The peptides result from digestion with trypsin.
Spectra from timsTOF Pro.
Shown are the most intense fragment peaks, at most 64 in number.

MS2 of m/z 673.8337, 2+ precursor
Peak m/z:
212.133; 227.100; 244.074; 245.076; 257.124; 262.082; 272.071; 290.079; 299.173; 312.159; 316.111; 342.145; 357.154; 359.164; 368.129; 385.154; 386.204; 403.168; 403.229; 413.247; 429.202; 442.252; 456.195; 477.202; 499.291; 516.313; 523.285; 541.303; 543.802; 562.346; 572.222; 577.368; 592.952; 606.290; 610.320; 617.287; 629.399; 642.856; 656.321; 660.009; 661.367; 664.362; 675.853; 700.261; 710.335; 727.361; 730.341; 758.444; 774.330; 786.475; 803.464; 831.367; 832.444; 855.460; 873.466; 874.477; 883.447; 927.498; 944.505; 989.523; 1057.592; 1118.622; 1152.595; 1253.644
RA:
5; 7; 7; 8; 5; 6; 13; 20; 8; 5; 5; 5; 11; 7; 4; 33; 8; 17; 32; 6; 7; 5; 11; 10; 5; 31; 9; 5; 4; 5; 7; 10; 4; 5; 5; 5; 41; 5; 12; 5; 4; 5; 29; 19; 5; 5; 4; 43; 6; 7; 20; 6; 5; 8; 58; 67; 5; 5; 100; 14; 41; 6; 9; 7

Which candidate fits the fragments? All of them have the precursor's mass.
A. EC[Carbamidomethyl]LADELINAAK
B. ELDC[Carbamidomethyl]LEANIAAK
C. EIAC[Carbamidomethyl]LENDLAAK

Choice A, EC[Carbamidomethyl]LADELINAAK. The matched b and y ions number 10 for A, 3 for B and 1 for C.

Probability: 0.99
Fragment annotation: y4 = 403.229, y5 +I = 516.313, y6 +L = 629.399, y7 +E = 758.444, y8 +D = 873.466, y9 +A = 944.505, y10 +L = 1057.592, b2 +EC[Carbamidomethyl] = 290.079, b3 +L = 403.168, b7 = 831.367, y4-NH3 = 386.204, y5-NH3 = 499.291, y8-H2O = 855.460, b2-H2O = 272.071, b3-H2O = 385.154, b4-H2O = 456.195, b6-H2O = 700.261, a2 = 262.082, int. DE = 245.076, int. NAA = 257.124, int. INA = 299.173, int. LADE = 429.202